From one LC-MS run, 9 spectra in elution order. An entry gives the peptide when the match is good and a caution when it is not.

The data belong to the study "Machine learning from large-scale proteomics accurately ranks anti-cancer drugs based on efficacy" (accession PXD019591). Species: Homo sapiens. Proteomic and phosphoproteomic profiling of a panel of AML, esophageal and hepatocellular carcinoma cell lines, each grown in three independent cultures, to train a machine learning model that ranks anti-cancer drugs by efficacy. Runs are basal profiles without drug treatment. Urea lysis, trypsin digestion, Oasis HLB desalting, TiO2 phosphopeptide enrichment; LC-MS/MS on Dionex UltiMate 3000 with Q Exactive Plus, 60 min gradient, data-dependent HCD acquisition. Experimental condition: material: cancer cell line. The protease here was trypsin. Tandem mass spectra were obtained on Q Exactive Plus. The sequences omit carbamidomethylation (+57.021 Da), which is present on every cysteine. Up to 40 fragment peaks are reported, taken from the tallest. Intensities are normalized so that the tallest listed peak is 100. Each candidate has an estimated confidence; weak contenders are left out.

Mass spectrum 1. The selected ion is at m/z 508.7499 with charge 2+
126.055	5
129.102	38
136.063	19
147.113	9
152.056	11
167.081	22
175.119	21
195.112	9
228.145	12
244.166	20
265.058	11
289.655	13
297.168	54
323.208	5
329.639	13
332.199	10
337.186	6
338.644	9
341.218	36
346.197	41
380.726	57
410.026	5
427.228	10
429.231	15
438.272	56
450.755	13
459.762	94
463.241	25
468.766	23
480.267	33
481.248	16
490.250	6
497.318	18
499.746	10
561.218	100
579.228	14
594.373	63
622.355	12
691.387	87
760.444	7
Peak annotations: 129.102 -> y1-H2O+; 147.113 -> y1+; 195.112 -> internal-PP; 228.145 -> b2+; 244.166 -> y2+; 265.058 -> internal-S(ph)P; 289.655 -> b6-H3PO4++; 297.168 -> b3-H3PO4+; 323.208 -> y3-H2O+; 329.639 -> b6-H2O++; 338.644 -> b6++; 341.218 -> y3+; 438.272 -> y4+; 459.762 -> parent-H3PO4++; 481.248 -> b5-H3PO4+; 499.746 -> parent-H2O++; 561.218 -> b5-H2O+; 579.228 -> b5+; 622.355 -> y6+
Best match: RAS(ph)PSPPPK - 0.99
PTMs: phosphorylation on S3
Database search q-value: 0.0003
Order not fixed by the main ion series: R1-A2, P4-S5

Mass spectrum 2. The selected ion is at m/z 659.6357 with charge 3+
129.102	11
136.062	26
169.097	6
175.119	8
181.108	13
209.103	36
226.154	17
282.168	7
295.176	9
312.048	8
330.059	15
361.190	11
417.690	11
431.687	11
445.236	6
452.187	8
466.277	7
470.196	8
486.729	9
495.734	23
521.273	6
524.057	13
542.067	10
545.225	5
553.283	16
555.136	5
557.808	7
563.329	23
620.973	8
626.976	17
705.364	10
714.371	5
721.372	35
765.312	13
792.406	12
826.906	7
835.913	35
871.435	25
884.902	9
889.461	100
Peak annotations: 169.097 -> internal-PA; 175.119 -> y1+; 181.108 -> a2+; 209.103 -> b2+; 226.154 -> internal-PK; 361.190 -> y7++; 431.687 -> b9-H3PO4++; 445.236 -> y9++; 452.187 -> b5-H2O+; 470.196 -> b5+; 495.734 -> b10-H3PO4++; 553.283 -> y5+; 557.808 -> y11++; 626.976 -> parent-H3PO4+++; 705.364 -> y14-H3PO4++; 721.372 -> y7+; 765.312 -> b8-H3PO4+; 792.406 -> y8+; 835.913 -> y17-H3PO4++; 871.435 -> y18-H3PO4++; 884.902 -> y17++; 889.461 -> y9+
Best match: HASSSPES(ph)PKPAPAPGSHR - 0.70; or HASSS(ph)PESPKPAPAPGSHR - 0.20

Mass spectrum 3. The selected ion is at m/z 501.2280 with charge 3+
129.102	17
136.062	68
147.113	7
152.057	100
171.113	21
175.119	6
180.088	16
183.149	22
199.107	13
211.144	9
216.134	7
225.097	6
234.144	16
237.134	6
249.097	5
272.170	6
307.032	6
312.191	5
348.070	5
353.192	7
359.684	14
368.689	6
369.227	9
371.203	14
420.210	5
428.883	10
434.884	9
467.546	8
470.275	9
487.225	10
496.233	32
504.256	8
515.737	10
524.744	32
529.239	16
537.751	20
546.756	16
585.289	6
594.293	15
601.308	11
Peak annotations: 129.102 -> y1-H2O+; 147.113 -> y1+; 171.113 -> a2+; 199.107 -> b2+; 216.134 -> y2-H2O+; 234.144 -> y2+; 312.191 -> b3+; 353.192 -> y3-H2O+; 359.684 -> y6-H2O++; 368.689 -> y6++; 371.203 -> y3+; 467.546 -> y12+++; 470.275 -> y4+; 496.233 -> y9-H3PO4++; 546.756 -> y10-H3PO4++
Best match: TPLTS(ph)ADEHVHSK - 0.95
PTMs: phosphorylation on S5
Order not fixed by the main ion series: T4-D7, E8-H9

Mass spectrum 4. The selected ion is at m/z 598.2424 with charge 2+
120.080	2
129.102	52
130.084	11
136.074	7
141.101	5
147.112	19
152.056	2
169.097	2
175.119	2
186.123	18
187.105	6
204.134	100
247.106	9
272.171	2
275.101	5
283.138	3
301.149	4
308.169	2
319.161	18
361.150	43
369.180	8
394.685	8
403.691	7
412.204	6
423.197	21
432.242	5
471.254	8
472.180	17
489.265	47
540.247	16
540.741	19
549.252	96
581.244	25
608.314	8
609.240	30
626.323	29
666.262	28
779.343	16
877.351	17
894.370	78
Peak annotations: 129.102 -> y1-H2O+; 130.084 -> y1-NH3+; 136.074 -> imm Y; 147.112 -> y1+; 186.123 -> y2-H2O+; 187.105 -> y2-NH3+; 204.134 -> y2+; 247.106 -> a2+; 275.101 -> b2+; 301.149 -> y3-H2O+; 308.169 -> internal-HGL; 319.161 -> y3+; 369.180 -> y7-NH3++; 412.204 -> y8-H3PO4++; 423.197 -> internal-HGLD; 432.242 -> y4+; 471.254 -> y5-H2O+; 472.180 -> b4-H3PO4+; 489.265 -> y5+; 549.252 -> parent-H3PO4++; 608.314 -> y6-H2O+; 609.240 -> b5-H3PO4+; 626.323 -> y6+; 666.262 -> b6-H3PO4+; 779.343 -> b7-H3PO4+; 894.370 -> b8-H3PO4+
Best match: (pyro)-QYS(ph)QHGLDGK - 0.99
PTMs: cyclisation to pyroglutamate on the N-terminus and phosphorylation on S3
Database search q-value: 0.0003
Order not fixed by the main ion series: Q1-Y2, S3-Q4

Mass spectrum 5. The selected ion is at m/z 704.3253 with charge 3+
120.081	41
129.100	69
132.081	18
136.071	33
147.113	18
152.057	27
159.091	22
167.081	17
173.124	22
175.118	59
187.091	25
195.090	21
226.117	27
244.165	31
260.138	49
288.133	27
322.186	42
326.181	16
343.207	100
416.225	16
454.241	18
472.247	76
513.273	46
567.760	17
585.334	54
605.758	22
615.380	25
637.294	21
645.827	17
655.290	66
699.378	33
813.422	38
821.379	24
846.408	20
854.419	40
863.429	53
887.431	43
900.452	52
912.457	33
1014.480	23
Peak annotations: 159.091 -> imm W; 175.118 -> y1+; 260.138 -> a2+; 288.133 -> b2+; 326.181 -> y3-NH3+; 343.207 -> y3+; 454.241 -> y4-H2O+; 472.247 -> y4+; 585.334 -> y5+; 699.378 -> y6+; 813.422 -> y7+; 863.429 -> y16-H3PO4++; 900.452 -> y8+; 912.457 -> b8-H3PO4+; 1014.480 -> y9+
Best match: TWGRLS(ph)TQSNSNNIEPAR - 0.65; or TWGRLST(ph)QSNSNNIEPAR - 0.20; or TWGRLSTQS(ph)NSNNIEPAR - 0.15

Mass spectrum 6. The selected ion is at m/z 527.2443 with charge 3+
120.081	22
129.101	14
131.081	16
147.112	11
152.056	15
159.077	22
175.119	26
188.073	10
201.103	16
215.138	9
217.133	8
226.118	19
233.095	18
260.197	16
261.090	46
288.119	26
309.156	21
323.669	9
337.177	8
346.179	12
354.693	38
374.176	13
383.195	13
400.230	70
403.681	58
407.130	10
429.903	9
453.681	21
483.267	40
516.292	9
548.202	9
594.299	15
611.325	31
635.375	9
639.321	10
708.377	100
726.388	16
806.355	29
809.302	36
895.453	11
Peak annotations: 131.081 -> internal-SA-CO; 159.077 -> internal-SA; 175.119 -> y1+; 226.118 -> internal-PQ; 233.095 -> a2+; 261.090 -> b2+; 288.119 -> internal-SAE; 346.179 -> a3+; 354.693 -> y6-H3PO4++; 374.176 -> b3+; 400.230 -> y3+; 403.681 -> y6++; 407.130 -> internal-PQT(ph); 483.267 -> y4-H3PO4+; 611.325 -> y5-H3PO4+; 708.377 -> y6-H3PO4+; 806.355 -> y6+
Best match: MEISAELPQT(ph)PQR - 0.99
PTMs: phosphorylation on T10
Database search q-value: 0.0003
Order not fixed by the main ion series: M1-E2, S4-L7, P8-T10, P11-Q12

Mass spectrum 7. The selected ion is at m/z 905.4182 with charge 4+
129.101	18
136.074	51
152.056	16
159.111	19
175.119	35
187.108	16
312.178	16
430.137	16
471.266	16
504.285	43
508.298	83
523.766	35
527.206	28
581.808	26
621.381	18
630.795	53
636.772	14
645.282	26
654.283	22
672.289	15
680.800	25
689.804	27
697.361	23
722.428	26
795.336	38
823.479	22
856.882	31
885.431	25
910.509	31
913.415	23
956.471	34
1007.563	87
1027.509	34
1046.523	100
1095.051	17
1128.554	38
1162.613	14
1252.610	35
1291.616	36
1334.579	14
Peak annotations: 136.074 -> imm Y; 159.111 -> internal-SV-CO; 175.119 -> y1+; 187.108 -> internal-SV; 312.178 -> y2+; 504.285 -> y9++; 508.298 -> y4+; 621.381 -> y5+; 722.428 -> y6+; 823.479 -> y7+; 910.509 -> y8+; 1007.563 -> y9+; 1046.523 -> y19++; 1095.051 -> y20++; 1252.610 -> y23++
Best match: AGDNS(ph)QSVYIPMSPGAHHFDSLGYPSTTLPVHR - 0.40; or AGDNSQS(ph)VYIPMSPGAHHFDSLGYPSTTLPVHR - 0.35; or AGDNSQSVY(ph)IPMSPGAHHFDSLGYPSTTLPVHR - 0.05

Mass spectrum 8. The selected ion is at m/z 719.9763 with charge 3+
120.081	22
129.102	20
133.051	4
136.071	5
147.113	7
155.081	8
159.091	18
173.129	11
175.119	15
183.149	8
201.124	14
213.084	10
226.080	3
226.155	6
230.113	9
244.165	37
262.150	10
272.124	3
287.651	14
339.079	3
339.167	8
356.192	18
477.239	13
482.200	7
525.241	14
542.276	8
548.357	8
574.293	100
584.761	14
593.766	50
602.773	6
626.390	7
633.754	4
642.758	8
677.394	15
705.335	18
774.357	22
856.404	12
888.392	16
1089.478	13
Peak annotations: 120.081 -> imm F; 155.081 -> internal-PG; 159.091 -> imm W; 175.119 -> y1+; 226.080 -> b2-NH3+; 262.150 -> y2+; 287.651 -> y5++; 339.167 -> b3-NH3+; 356.192 -> b3+; 477.239 -> y4+; 525.241 -> b4-NH3+; 542.276 -> b4+; 574.293 -> y5+; 593.766 -> y12-H3PO4++; 633.754 -> y12-H2O++; 642.758 -> y12++; 705.335 -> y6+; 774.357 -> y7-H3PO4+; 856.404 -> b7-H2O+; 888.392 -> y8-H3PO4+; 1089.478 -> y11-H3PO4+
Best match: QNLWFANPGGSNS(ph)MPSQSR - 0.95
PTMs: phosphorylation on S13
Order not fixed by the main ion series: Q1-L3, F5-N7, P8-S13, S16-Q17

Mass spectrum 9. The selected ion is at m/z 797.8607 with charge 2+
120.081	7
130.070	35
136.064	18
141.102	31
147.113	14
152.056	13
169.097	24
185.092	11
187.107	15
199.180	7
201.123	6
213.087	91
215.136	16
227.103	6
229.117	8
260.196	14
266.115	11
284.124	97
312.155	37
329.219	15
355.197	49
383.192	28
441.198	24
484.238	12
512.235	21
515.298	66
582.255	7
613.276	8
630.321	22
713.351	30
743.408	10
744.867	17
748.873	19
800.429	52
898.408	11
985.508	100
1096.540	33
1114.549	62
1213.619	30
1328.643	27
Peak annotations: 141.102 -> a2+; 147.113 -> y1+; 169.097 -> b2+; 185.092 -> internal-PD-CO; 201.123 -> internal-VE-CO; 213.087 -> internal-PD; 229.117 -> internal-VE; 260.196 -> y2+; 266.115 -> b3-H2O+; 284.124 -> b3+; 312.155 -> internal-PDV; 329.219 -> y3-H3PO4+; 355.197 -> a4+; 383.192 -> b4+; 441.198 -> y7-NH3++; 484.238 -> a5+; 512.235 -> b5+; 515.298 -> y4-H3PO4+; 613.276 -> y4+; 630.321 -> y5-H3PO4+; 713.351 -> y13-H3PO4++; 743.408 -> y6-H3PO4+; 748.873 -> parent-H3PO4++; 800.429 -> y7-H3PO4+; 898.408 -> y7+; 985.508 -> y9-H3PO4+; 1114.549 -> y10-H3PO4+; 1213.619 -> y11-H3PO4+; 1328.643 -> y12-H3PO4+
Best match: APDVEGQGLDWS(ph)LK - 0.99
PTMs: phosphorylation on S12
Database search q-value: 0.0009
Order not fixed by the main ion series: A1-P2, G6-Q7, G8-D10, W11-S12